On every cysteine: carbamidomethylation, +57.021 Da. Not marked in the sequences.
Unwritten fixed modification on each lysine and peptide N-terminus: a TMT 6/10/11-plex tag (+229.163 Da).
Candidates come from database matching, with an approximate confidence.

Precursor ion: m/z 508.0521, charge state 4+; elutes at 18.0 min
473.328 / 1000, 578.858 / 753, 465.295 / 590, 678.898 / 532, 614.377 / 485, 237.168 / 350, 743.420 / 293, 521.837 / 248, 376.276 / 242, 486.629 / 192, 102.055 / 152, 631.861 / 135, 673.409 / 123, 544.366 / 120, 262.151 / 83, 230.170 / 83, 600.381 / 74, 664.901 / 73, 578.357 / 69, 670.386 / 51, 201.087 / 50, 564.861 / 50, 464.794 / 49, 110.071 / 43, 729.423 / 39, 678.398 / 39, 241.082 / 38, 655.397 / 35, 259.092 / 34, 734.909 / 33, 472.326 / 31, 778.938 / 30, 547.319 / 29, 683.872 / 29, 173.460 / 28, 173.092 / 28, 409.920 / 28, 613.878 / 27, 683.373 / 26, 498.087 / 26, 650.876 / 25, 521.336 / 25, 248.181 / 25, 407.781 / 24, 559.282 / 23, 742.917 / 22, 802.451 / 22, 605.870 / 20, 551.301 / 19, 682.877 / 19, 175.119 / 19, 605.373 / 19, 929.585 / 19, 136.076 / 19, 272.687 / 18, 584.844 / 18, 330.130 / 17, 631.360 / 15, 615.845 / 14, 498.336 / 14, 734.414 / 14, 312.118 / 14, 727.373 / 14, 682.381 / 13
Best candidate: VKGADINAEEAPK 0.99
Modifications: only the fixed ones
Molecular formula: C81[13C]12H156N19[15N]3O27
Theoretical neutral mass: 2028.1824 Da
Precursor error: -1.5 ppm
Explained intensity: 80%
Cleavages seen: 9 of 12
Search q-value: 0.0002
Protein: Calcium/calmodulin-dependent protein kinase type IV (CAMK4, Q16566)
Species: Homo sapiens
Precursor neutral mass: 2028.179 Da
Order not fixed by the main ion series: V1-A4
Explained peaks: 102.06 = imm(E); 173.09 = internal-AE-CO; 201.09 = internal-AE; 230.17 = intact tag; 237.17 = y2^2; 241.08 = internal-EE-H2O; 259.09 = internal-EE; 272.69 = y3^2; 312.12 = internal-AEE-H2O; 330.13 = internal-AEE; 376.28 = y1; 407.78 = b4^2; 465.30 = b5^2; 473.33 = y2; 521.84 = b6^2; 544.37 = y3; 578.86 = b7^2; 605.37 = b8-H2O^2; 605.87 = b8-NH3^2; 614.38 = b8^2; 655.40 = y4-H2O; 670.39 = b9-NH3^2; 673.41 = y4; 678.90 = b9^2; 734.41 = b10-H2O^2; 734.91 = b10-NH3^2; 743.42 = b10^2; 778.94 = b11^2; 802.45 = y5; 929.59 = b5

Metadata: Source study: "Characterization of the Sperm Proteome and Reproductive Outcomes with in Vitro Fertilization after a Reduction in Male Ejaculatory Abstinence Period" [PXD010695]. The analysed material came from Homo sapiens. Experimental condition: material: sperm from semen; clinical group: normal. The digesting enzyme was trypsin. Spectra from Orbitrap Fusion, fragmentation method HCD.